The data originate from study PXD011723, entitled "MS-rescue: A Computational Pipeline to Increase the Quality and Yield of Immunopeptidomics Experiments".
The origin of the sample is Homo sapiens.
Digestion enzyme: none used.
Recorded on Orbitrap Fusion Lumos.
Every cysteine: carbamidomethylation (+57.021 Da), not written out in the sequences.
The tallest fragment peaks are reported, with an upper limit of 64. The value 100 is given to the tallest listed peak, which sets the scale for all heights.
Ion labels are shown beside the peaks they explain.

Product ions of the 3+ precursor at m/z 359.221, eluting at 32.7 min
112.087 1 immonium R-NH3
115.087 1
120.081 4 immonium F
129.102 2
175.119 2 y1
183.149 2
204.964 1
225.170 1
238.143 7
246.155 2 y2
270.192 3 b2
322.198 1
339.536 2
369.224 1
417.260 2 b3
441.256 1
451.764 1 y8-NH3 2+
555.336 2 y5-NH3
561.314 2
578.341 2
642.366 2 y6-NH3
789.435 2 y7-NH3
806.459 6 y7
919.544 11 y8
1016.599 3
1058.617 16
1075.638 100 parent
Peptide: RLFSVARAR
Confidence in the match: 99%
Modified residues: none | Molecular formula: C47H82N18O11 | Calculated monoisotopic mass: 1074.6410 Da | Intensity explained: 77% | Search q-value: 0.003 | Observed mass: 1074.641 Da